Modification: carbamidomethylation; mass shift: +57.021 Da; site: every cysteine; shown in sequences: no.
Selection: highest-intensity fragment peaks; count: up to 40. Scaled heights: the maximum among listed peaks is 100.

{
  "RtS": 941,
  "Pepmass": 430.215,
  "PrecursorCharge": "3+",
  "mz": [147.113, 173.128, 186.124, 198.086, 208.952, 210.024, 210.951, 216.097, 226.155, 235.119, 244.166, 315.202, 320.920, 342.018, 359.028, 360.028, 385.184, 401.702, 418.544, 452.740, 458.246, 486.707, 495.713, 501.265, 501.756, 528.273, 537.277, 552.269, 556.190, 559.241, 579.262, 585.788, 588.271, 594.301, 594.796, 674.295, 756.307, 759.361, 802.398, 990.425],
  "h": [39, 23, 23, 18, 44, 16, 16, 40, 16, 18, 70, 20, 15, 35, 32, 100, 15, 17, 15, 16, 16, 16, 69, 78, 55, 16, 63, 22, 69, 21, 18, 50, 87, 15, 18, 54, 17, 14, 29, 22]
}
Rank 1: TNASLKEDDAPK (0.99)
Modifications: none | Formula: C53H89N15O22 | Calculated monoisotopic mass: 1287.6307 Da | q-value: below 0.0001 | Taxon: Cricetulus griseus | Neutral mass: 1287.623 Da
Assigned peaks: y2 (244.17); y10++ (537.28); y9++ (501.76); y6 (674.30); y11-NH3++ (585.79); b2 (216.10); y1 (147.11); y7 (802.40); y3 (315.20); b2-H2O (198.09); y7++ (401.70); y8++ (458.25); y10-H2O++ (528.27); y2-H2O (226.16); y11++ (594.30)

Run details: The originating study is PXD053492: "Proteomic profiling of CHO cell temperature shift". organism=Cricetulus griseus. Experimental condition: strain: CHO-K1 (monoclonal antibody producing); material: cells; medium: SFM-II; treatment: temperature shift to 31 °C. Peptides were generated by digestion with trypsin. MS instrument: Orbitrap Eclipse | fragmentation: HCD.